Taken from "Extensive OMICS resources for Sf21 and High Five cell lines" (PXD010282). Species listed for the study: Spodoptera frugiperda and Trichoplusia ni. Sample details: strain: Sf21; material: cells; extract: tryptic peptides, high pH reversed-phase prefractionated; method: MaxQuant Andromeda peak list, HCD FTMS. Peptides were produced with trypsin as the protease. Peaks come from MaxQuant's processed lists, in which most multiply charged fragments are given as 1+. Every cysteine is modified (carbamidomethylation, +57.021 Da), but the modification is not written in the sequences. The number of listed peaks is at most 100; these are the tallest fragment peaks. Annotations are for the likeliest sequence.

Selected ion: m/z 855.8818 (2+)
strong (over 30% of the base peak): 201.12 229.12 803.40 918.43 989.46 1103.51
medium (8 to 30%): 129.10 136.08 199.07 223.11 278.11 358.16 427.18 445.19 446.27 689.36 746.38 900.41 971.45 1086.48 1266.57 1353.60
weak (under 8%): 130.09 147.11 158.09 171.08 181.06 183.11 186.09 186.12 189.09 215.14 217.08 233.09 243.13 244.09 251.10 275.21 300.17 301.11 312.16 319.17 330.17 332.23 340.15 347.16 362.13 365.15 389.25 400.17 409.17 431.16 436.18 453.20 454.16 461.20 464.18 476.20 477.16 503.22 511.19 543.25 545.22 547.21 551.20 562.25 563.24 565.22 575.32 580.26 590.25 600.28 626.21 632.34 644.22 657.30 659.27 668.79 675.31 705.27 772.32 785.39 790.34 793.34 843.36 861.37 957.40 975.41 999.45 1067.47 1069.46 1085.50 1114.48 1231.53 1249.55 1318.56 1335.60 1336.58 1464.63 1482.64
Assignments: y1+ (147.11); y2+ (275.21); y3+ (332.23); y4+ (389.25); y5+ (446.27); y6+ (575.32); y7+ (632.34); y8+ (689.36); y9+ (746.38); y10+ (803.40); y11+ (918.43); y12+ (989.46); y13+ (1103.51); y14+ (1266.57); y15+ (1353.60); y16+ (1482.64); b2+ (229.12); b3+ (358.16); b4+ (445.19); b7+ (793.34); y1-H2O+ (129.10); y1-NH3+ (130.09); y10-H2O+ (785.39); y11-H2O+ (900.41); y12-H2O+ (971.45); y13-H2O+ (1085.50); y13-NH3+ (1086.48); y13-H2O++ (543.25); y14-NH3+ (1249.55); y15-H2O+ (1335.60); y15-NH3+ (1336.58); y15-NH3++ (668.79); y16-H2O+ (1464.63); b3-H2O+ (340.15); b4-H2O+ (427.18); b5-H2O+ (590.25); b6-NH3+ (705.27); a2+ (201.12); a3+ (330.17); internal NA-CO (158.09); internal NA (186.09); internal GK (186.12); internal ES-CO (189.09); internal ES-H2O (199.07); internal LE-CO (215.14); internal ES (217.08); internal SY-CO (223.11); internal SY-H2O (233.09); internal LE (243.13); internal AN(+0.98)G (244.09); internal SY (251.10); internal YN (278.11); internal GGGK (300.17); internal NAN(+0.98) (301.11); internal SYN (365.15); internal SYNA (436.18); internal YNAN(+0.98) (464.18); imm Y (136.08)
Top hit: DLESYNAN(+0.98)GGGGEGGGKK
Certainty: 99%
PTMs: deamidation on N8
Molecular formula: C69H107N21O30
Theoretical neutral mass: 1709.7493 Da
Explained intensity: 89%
Neutral mass: 1709.749 Da